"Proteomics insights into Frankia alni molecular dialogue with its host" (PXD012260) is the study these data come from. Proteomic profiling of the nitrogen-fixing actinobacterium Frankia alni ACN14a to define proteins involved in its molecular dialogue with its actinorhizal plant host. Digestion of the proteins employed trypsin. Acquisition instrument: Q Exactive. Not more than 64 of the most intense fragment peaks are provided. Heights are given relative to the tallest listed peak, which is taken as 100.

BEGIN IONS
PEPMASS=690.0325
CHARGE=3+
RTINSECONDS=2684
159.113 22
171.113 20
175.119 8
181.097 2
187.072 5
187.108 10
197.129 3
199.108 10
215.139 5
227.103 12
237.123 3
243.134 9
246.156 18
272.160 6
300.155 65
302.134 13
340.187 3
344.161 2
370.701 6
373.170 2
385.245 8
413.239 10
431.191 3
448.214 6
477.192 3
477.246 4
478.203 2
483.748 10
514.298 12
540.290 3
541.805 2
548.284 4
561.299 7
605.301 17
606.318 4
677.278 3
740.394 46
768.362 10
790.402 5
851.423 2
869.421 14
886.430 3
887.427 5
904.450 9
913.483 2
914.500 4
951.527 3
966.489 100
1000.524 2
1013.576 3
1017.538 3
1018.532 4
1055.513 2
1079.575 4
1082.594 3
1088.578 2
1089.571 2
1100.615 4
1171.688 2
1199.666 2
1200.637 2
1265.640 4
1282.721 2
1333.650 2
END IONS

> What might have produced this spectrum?
IEALRPSFVSVTYGAGGSTR, probability 0.99

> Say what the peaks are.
[(175.119, "y1"), (215.139, "a2"), (243.134, "b2"), (477.246, "y5"), (541.805, "b10-H2O(2+)"), (548.284, "y6"), (605.301, "y7"), (768.362, "y8"), (869.421, "y9"), (913.483, "y18(2+)"), (914.500, "b8"), (1013.576, "b9"), (1055.513, "y11"), (1082.594, "b10-H2O"), (1100.615, "b10"), (1171.688, "a11"), (1199.666, "b11"), (1282.721, "b12-H2O")]
Probable second peptide in the scan: IGELPEPEPLER (2+), giving b2 171.113, b3 300.155, b4 413.239, y4 514.298, y6 740.394, y8 966.489, y9 1079.575, y11 1265.640